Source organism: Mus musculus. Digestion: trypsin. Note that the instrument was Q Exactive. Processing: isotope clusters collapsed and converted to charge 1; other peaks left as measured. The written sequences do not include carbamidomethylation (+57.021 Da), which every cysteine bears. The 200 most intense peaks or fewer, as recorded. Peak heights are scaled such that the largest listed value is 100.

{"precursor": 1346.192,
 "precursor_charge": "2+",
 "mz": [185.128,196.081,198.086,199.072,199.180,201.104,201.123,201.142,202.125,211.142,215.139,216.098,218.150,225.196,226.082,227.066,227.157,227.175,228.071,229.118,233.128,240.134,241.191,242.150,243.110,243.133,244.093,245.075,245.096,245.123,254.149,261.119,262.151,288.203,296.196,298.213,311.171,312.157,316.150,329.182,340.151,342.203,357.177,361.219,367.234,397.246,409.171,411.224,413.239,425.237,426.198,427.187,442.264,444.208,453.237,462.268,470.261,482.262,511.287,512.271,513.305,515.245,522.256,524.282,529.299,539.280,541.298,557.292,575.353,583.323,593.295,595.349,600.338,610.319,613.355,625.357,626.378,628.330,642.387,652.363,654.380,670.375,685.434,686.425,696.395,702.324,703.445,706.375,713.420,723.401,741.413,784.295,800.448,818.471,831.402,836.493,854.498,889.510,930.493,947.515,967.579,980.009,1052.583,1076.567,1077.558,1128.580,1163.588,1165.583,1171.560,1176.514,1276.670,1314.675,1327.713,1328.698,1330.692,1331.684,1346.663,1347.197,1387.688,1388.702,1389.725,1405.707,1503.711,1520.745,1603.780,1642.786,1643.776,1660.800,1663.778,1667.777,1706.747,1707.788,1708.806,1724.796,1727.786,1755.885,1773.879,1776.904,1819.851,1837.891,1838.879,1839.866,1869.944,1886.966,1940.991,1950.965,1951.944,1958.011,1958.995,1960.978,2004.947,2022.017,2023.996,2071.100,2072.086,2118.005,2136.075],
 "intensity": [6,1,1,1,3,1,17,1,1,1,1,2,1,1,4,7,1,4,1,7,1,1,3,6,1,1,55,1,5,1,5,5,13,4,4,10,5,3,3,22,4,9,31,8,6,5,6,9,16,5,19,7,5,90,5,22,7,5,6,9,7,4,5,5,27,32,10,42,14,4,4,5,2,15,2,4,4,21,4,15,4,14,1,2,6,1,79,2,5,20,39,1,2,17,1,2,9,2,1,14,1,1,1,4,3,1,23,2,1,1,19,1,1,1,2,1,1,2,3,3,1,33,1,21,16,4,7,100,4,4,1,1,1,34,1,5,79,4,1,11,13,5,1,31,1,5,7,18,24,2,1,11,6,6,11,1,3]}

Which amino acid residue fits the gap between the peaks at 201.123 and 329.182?
Observed 128.059, residue mass 128.059, matched to glutamine (Q).

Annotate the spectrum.
  262.151 y(2)
  361.219 y(3)
  462.268 y(4)
  575.353 y(5)
  703.445 y(6)
  818.471 y(7)
  947.515 y(8)
  1076.567 y(9)
  1163.588 y(10)
  1276.670 y(11)
  1405.707 y(12)
  1520.745 y(13)
  1667.777 y(14)
  1724.796 y(15)
  1837.891 y(16)
  1950.965 y(17)
  2022.017 y(18)
  201.123 b(2)
  329.182 b(3)
  444.208 b(4)
  557.292 b(5)
  670.375 b(6)
  741.413 b(7)
  854.498 b(8)
  967.579 b(9)
  245.123 y(2)-NH3
  685.434 y(6)-H2O
  686.425 y(6)-NH3
  930.493 y(8)-NH3
  1503.711 y(13)-NH3
  1603.780 y(14)-CH4SO
  1660.800 y(15)-CH4SO
  1773.879 y(16)-CH4SO
  1886.966 y(17)-CH4SO
  1958.011 y(18)-CH4SO
  2071.100 y(19)-CH4SO
  311.171 b(3)-H2O
  312.157 b(3)-NH3
  426.198 b(4)-H2O
  539.280 b(5)-H2O
  652.363 b(6)-H2O
  723.401 b(7)-H2O
  836.493 b(8)-H2O
  529.299 a(5)
  713.420 a(7)
  185.128 int. IA
  199.180 int. II-CO
  215.139 int. LT
  216.098 int. QD-CO
  227.066 int. DE-H2O
  227.175 int. II
  229.118 int. DI
  242.150 int. LQ
  243.133 int. EL
  244.093 int. QD
  245.075 int. DE
  298.213 int. IIA
  342.203 int. DII
  357.177 int. LQD
  413.239 int. DIIA
  470.261 int. LQDI
  202.125 b(2) isotope
  228.071 int. DE-H2O isotope
  245.096 int. QD isotope
  1838.879 y(16) isotope
  2072.086 y(19)-CH4SO isotope

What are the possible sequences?
SLQDIIAILGM[+15.9949]DELSEEDKLTVSR
Estimated confidence: almost certain

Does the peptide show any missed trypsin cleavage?
1: after K19.

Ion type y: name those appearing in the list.
y2, y3, y4, y5, y6, y7, y8, y9, y10, y11, y12, y13, y14, y15, y16, y17 and y18.

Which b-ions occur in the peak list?
b2, b3, b4, b5, b6, b7, b8 and b9.